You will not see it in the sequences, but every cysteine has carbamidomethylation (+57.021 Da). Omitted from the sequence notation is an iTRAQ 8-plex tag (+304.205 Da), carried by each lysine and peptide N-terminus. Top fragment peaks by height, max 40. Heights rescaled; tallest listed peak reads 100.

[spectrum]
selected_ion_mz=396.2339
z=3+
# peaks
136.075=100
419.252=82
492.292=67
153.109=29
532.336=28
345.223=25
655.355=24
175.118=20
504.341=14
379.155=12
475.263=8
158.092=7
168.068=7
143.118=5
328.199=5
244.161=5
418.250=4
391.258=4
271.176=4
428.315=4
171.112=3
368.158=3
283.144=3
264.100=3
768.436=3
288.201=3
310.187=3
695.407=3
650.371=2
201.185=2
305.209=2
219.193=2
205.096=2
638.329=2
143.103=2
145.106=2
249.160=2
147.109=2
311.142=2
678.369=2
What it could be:
1. NLYFGIR - 99%
PTMs: only the fixed ones
Share of listed intensity explained: 83%
Bonds covered: 6 of 6
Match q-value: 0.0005
Protein: Transketolase (PTTT1_LOCUS46362, A0A8J9SVE5)
Location: 424-430
Taxon: Phaeodactylum tricornutum
Neutral mass: 1185.680 Da
Residues whose order the peaks leave open: none
Peak labels:
136.075 → imm Y
143.118 → internal GI-28
158.092 → y1-17
171.112 → internal GI
175.118 → y1
205.096 → internal FG
271.176 → y2-17
288.201 → y2
305.209 → tag ion
328.199 → y3-17
345.223 → y3
368.158 → internal YFG
391.258 → a1
419.252 → b1
475.263 → y4-17
492.292 → y4
504.341 → a2
532.336 → b2
638.329 → y5-17
655.355 → y5
678.369 → b3-17
695.407 → b3
768.436 → y6

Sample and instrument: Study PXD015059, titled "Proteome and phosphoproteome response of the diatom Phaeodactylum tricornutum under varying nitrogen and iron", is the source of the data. The sample was taken from Phaeodactylum tricornutum. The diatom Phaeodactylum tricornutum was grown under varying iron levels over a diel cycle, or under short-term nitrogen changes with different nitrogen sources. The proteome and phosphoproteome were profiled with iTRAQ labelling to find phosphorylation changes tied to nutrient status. The sample: material: cells. The sample was digested using trypsin. Instrument of acquisition: LTQ Orbitrap Velos.